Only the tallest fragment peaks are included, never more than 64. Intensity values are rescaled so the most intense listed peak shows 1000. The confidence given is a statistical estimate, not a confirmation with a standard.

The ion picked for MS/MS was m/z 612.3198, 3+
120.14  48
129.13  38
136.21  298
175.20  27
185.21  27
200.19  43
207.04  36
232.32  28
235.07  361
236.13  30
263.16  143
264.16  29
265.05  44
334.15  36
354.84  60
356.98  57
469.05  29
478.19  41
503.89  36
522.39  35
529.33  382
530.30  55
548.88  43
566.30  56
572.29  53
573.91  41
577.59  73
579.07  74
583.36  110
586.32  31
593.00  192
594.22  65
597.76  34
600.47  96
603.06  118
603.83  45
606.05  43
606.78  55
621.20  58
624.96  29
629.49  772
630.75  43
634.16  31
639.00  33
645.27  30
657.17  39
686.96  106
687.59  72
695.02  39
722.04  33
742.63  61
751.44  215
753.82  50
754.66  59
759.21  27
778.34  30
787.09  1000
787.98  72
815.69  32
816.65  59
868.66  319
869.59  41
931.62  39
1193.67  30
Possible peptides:
* VYAEDPTRNFLPSIGR: firm, 99%
Modifications: none
Chemical formula: C82H127N23O25
Calculated monoisotopic mass: 1833.9373 Da
Intensity explained: 59%
Measured neutral mass: 1833.938 Da
Stretches of unproven order: P6-F10, P12-G15
Assigned peaks:
120.14: imm. F
136.21: imm. Y
175.20: y1
235.07: a2
263.16: b2
334.15: b3
529.33: y5
629.49: y11²⁺
686.96: y12²⁺
751.44: y13²⁺
787.09: y14²⁺
868.66: y15²⁺
1193.67: b10

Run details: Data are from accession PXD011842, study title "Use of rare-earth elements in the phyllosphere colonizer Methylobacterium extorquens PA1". Sample: Methylorubrum extorquens PA1. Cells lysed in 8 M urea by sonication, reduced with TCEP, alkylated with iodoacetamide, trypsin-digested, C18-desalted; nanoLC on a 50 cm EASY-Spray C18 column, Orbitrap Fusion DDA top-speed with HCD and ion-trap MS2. Sample details: strain: PA1; material: bacterial cells; setting: in planta (Arabidopsis thaliana phyllosphere). Digestion enzyme: trypsin. Mass spectrometer: Orbitrap Fusion. Fragmentation method: HCD. Fragment masses are of low resolution, good to about 0.5 m/z.